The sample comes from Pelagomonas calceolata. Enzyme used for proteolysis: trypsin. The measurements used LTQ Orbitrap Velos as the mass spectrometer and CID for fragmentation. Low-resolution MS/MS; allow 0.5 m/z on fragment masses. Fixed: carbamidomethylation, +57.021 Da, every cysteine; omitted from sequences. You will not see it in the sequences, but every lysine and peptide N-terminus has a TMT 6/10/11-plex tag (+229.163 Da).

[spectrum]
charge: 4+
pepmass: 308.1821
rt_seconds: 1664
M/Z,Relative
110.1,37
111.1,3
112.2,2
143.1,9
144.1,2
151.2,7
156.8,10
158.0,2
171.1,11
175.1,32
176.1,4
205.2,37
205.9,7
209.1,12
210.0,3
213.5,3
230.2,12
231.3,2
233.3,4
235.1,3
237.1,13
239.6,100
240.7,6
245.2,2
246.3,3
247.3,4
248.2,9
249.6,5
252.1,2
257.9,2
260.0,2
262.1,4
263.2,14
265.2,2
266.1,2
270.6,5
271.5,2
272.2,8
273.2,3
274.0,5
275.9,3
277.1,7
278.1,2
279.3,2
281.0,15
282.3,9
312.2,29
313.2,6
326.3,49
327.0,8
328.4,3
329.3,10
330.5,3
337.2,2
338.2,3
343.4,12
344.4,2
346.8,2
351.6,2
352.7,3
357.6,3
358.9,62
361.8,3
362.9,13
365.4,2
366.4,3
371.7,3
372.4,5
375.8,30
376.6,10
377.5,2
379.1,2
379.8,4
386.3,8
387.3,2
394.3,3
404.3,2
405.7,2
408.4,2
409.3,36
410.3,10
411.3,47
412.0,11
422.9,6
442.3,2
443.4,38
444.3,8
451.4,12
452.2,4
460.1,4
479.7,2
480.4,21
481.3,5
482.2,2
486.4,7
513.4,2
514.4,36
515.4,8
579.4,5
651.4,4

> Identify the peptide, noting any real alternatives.
1. VGGAHVAPHR	99%

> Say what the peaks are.
imm H (110.1), y(2)++ (156.8), y(1) (175.1), y(3)++ (205.2), y(6)+++ (239.6), y(7)+++ (263.2), y(2) (312.2), b(5)++ (326.3), b(1) (329.3), y(6)++ (358.9), b(6)++ (375.8), b(2) (386.3), b(2) isotope (387.3), y(3) (409.3), y(3) isotope (410.3), b(7)++ (411.3), b(3) (443.4), b(3) isotope (444.3), y(4) (480.4), y(4) isotope (481.3), b(4) (514.4), b(4) isotope (515.4), y(5) (579.4), b(5) (651.4)

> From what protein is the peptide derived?
Flavin-containing monooxygenase (PECAL_2P16160, A0A8J2SBC1), residues 134 to 143.

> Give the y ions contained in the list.
y1, y2, y3, y4, y5, y6 and y7.

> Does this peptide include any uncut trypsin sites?
No missed cleavages.